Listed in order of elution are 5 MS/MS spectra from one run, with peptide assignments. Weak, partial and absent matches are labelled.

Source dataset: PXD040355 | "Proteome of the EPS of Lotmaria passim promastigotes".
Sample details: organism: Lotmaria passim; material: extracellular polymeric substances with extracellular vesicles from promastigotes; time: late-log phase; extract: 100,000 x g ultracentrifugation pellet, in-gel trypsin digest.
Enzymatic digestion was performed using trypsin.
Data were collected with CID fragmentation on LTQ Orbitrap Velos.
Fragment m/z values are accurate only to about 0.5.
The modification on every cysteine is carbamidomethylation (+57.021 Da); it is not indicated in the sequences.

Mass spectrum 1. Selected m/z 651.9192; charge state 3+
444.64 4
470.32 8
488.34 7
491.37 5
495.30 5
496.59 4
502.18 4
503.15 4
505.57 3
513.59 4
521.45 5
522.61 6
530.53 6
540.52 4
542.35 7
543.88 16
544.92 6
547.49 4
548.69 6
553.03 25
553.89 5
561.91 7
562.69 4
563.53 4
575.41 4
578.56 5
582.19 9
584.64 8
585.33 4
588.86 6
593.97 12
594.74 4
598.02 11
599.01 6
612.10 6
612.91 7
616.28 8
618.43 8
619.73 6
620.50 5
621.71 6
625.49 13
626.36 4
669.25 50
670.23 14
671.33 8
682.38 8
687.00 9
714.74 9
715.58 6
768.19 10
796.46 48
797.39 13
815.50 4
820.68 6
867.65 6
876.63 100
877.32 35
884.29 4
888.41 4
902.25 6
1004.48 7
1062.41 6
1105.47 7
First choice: TTCYRPSCCVSSCCR
Posterior probability: 90%
Not ruled out: -
Assigned peaks:
- 495.30: y3
- 582.19: y4
- 669.25: y5
- 768.19: y6
- 714.74: y11 2+
- 796.46: y12 2+
- 876.63: y13 2+
- 682.38: b5
- 593.97: b9 2+
- 687.00: b11 2+
- 670.23: y5 isotope

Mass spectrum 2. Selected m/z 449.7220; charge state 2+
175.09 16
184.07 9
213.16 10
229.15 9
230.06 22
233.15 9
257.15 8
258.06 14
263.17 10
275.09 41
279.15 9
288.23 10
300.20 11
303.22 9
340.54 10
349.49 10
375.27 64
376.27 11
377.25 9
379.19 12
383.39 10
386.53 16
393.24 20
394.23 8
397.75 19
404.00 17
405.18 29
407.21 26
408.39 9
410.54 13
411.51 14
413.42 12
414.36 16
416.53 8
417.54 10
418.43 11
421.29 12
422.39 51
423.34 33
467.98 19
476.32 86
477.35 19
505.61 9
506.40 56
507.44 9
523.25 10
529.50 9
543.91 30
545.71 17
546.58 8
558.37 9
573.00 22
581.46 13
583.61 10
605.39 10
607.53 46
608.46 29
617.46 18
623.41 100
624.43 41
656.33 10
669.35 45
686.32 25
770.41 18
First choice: CNFTSIR as its M+1 isotope
Posterior probability: 99%
Not ruled out: -
Assigned peaks:
- 175.09: y1
- 288.23: y2
- 375.27: y3
- 476.32: y4
- 623.41: y5
- 275.09: b2
- 523.25: b4
- 605.39: y5-H2O
- 257.15: b2-H2O
- 258.06: b2-NH3
- 405.18: b3-NH3
- 376.27: y3 isotope
- 477.35: y4 isotope
- 624.43: y5 isotope

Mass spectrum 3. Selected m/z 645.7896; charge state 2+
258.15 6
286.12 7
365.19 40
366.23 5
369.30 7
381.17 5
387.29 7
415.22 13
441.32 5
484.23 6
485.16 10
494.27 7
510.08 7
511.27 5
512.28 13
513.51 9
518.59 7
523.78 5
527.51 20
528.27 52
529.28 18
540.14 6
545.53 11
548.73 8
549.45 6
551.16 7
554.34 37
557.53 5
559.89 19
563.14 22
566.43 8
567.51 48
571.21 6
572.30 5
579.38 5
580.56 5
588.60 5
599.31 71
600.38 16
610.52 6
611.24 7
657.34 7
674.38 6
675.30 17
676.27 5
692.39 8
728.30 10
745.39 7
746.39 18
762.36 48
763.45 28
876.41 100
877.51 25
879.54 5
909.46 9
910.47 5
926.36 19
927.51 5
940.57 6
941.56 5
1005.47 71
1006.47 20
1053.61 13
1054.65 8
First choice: N[Deamidated]GLENYAYSMK
Posterior probability: 98%
Not ruled out: -
Assigned peaks:
- 365.19: y3
- 528.27: y4
- 599.31: y5
- 762.36: y6
- 876.41: y7
- 1005.47: y8
- 559.89: y9 2+
- 286.12: b3
- 415.22: b4
- 529.28: b5
- 692.39: b6
- 926.36: b8
- 512.28: b5-NH3
- 674.38: b6-H2O
- 675.30: b6-NH3
- 746.39: b7-NH3
- 909.46: b8-NH3
- 258.15: a3
- 387.29: a4
- 366.23: y3 isotope
- 600.38: y5 isotope
- 676.27: b6-NH3 isotope
- 763.45: y6 isotope
- 877.51: y7 isotope
- 910.47: b8-NH3 isotope
- 927.51: b8 isotope
- 1006.47: y8 isotope

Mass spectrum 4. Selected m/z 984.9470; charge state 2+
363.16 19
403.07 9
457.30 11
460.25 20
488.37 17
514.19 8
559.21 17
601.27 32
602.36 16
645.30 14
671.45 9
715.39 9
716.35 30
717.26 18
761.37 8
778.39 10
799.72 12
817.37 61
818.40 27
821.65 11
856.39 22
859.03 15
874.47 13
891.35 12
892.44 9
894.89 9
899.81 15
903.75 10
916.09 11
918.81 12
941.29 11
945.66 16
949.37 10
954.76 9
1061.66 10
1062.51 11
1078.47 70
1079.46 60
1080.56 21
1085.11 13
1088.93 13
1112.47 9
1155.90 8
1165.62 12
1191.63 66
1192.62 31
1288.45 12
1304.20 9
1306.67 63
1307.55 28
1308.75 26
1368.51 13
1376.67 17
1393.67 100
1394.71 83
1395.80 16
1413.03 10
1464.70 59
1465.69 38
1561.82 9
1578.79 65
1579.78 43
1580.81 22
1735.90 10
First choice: YAGVNASDLNFTN[Deamidated]GSYFK
Posterior probability: 98%
Not ruled out: -
Assigned peaks:
- 457.30: y3
- 601.27: y5
- 716.35: y6
- 817.37: y7
- 1078.47: y9
- 1191.63: y10
- 1306.67: y11
- 1393.67: y12
- 1464.70: y13
- 1578.79: y14
- 903.75: y17 2+
- 778.39: b8
- 891.35: b9
- 1368.51: b13
- 1376.67: y12-NH3
- 488.37: b5-NH3
- 559.21: b6-NH3
- 645.30: b7-H2O
- 761.37: b8-NH3
- 874.47: b9-NH3
- 363.16: a4
- 602.36: y5 isotope
- 717.26: y6 isotope
- 818.40: y7 isotope
- 1079.46: y9 isotope
- 1192.62: y10 isotope
- 1307.55: y11 isotope
- 1394.71: y12 isotope
- 1465.69: y13 isotope
- 1579.78: y14 isotope

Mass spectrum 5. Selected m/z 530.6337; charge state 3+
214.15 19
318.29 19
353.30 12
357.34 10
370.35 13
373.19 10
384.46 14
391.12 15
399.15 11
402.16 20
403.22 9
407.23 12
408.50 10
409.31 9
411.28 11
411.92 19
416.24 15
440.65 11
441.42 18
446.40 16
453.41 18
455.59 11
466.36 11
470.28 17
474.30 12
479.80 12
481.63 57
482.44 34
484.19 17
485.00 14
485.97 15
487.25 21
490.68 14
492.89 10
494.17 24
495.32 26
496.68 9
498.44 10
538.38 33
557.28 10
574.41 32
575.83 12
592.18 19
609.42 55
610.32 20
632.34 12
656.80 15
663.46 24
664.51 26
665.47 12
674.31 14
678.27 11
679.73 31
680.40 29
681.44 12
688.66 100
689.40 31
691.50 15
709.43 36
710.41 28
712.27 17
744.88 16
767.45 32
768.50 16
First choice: VNPIATILSAAM[Oxidation]MLK as its M+1 isotope
Posterior probability: 55%
Not ruled out: VNPIATILSAAMM[Oxidation]LK as its M+1 isotope (confidence 45%)
The site of the modification is ambiguous.
Assigned peaks (top candidate):
- 538.38: y4
- 609.42: y5
- 680.40: y6
- 767.45: y7
- 384.46: y7 2+
- 688.66: y13 2+
- 214.15: b2
- 495.32: b5
- 709.43: b7
- 411.92: b8 2+
- 455.59: b9 2+
- 407.23: b4-NH3
- 610.32: y5 isotope
- 681.44: y6 isotope
- 768.50: y7 isotope